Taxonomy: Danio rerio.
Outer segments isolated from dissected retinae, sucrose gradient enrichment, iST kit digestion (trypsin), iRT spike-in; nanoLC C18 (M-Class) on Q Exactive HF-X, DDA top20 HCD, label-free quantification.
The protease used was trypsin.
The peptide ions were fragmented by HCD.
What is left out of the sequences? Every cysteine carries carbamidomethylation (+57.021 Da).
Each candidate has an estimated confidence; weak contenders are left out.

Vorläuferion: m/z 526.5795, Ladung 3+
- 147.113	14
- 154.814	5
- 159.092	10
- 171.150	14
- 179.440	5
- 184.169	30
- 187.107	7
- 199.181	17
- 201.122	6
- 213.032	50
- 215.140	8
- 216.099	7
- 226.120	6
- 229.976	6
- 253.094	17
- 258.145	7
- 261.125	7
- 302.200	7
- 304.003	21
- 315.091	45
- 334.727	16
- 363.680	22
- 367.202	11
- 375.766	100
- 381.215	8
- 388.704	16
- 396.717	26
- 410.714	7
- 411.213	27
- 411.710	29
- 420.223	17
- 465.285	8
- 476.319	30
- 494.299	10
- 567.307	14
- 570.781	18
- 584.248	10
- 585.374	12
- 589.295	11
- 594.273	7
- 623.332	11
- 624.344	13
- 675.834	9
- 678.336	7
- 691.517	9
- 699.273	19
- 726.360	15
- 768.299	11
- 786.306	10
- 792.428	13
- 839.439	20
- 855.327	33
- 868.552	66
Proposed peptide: DHPYADSPQSIGYK (99%)
Molecular formula: C70H100N18O24; Precursor mass error: +0.6 ppm; Share of listed intensity explained: 14%; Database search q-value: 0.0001; Source protein: L-isoaspartyl protein carboxyl methyltransferase, like isoform X1 (pcmtl, A0AC58HMF8); Precursor neutral mass: 1576.717 Da; Order not fixed by the main ion series: D1-H2, P3-A5, P8-I11, G12-Y13
Ions assigned:
- 147.11: y1
- 367.20: y3
- 792.43: y7
- 396.72: y7++
- 253.09: b2
- 584.25: b5
- 699.27: b6
- 786.31: b7
- 768.30: b7-H2O